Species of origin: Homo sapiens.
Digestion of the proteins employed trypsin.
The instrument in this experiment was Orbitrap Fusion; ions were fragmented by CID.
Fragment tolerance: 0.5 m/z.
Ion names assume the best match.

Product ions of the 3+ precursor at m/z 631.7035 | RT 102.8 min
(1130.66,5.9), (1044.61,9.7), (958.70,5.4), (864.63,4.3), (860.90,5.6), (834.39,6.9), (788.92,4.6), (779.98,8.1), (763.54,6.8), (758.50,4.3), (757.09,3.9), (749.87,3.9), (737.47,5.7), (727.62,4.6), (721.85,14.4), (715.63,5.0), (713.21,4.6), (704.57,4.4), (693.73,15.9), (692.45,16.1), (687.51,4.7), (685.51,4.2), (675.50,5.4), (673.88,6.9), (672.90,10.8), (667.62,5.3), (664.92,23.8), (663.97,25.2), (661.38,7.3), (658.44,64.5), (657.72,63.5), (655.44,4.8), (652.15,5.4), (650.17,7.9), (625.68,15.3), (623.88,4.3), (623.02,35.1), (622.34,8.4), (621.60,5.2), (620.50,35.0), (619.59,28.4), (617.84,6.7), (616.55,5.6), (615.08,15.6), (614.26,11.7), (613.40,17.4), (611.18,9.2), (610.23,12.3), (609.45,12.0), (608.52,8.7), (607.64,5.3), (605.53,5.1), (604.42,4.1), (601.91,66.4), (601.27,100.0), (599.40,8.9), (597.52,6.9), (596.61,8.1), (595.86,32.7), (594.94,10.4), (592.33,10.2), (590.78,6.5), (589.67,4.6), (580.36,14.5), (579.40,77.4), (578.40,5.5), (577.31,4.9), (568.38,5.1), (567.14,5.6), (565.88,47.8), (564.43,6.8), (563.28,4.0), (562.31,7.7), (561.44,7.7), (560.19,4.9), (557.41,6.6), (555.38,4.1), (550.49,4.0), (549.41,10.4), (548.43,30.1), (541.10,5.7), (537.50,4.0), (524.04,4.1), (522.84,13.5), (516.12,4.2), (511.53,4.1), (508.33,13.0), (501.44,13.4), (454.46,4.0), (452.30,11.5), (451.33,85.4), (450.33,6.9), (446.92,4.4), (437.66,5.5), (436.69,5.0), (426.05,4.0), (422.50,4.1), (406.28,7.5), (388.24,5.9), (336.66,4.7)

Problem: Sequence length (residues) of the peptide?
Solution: The peptide has 12 residues.

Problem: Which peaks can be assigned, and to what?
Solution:
- 451.33: y1 +K[+304.2071]
- 579.40: y2 +Q
- 692.45: y3 +L
- 763.54: y4 +A
- 406.28: b1 +[+304.2071]-T
- 758.50: b5
- 501.44: b7++ +NE
- 1130.66: b8 +E
- 565.88: b8++
- 601.27: b9++ +A
- 657.72: b10++ +L
- 721.85: b11++ +Q
- 594.94: y8-H2O++
- 592.33: b9-H2O++
- 625.68: precursor-H2O+++
- 452.30: y1 isotope
- 580.36: y2 isotope

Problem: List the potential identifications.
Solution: [+304.2071]-TPALANEEALQK[+304.2071], secure

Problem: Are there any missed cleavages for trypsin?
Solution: None present.

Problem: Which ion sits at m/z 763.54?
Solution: The ion y4 accounts for m/z 763.54: the last 4 residues (ALQK), charge 1+.